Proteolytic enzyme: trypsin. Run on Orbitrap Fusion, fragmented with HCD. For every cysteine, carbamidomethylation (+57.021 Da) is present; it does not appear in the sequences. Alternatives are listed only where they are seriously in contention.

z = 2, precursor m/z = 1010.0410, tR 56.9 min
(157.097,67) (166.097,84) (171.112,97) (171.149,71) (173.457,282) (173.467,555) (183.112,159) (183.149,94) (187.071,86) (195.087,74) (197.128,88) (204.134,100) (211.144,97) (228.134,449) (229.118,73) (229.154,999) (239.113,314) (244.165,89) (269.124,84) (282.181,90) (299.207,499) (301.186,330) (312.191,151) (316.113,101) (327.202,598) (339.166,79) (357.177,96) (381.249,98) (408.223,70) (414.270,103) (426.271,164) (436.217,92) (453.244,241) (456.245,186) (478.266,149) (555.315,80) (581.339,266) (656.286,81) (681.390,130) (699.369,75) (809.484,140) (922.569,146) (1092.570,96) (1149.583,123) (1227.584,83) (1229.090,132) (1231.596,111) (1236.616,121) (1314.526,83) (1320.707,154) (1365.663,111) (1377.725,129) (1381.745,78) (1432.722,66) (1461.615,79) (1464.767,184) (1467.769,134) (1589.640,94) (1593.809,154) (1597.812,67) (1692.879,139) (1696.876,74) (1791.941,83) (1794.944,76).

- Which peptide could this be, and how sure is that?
  VGAVVESGPDADIKPGNALPL (99%)

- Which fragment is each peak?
  157.10 (b2+), 211.14 (y2-H2O+), 228.13 (b3+), 229.15 (y2+), 269.12 (internal PGN), 282.18 (internal ALP), 299.21 (a4+), 327.20 (b4+), 426.27 (b5+), 453.24 (internal PGNAL), 555.32 (b6+), 681.39 (y7+), 699.37 (b8+), 809.48 (y8+), 922.57 (y9+), 1320.71 (y13+), 1377.73 (y14+), 1464.77 (y15+), 1593.81 (y16+), 1692.88 (y17+), 1791.94 (y18+)

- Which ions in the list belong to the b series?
  b2, b3, b4, b5, b6 and b8.

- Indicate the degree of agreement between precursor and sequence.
  Against the calculated m/z of 1010.0415, the error is -0.5 ppm.

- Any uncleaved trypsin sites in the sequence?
  No, none.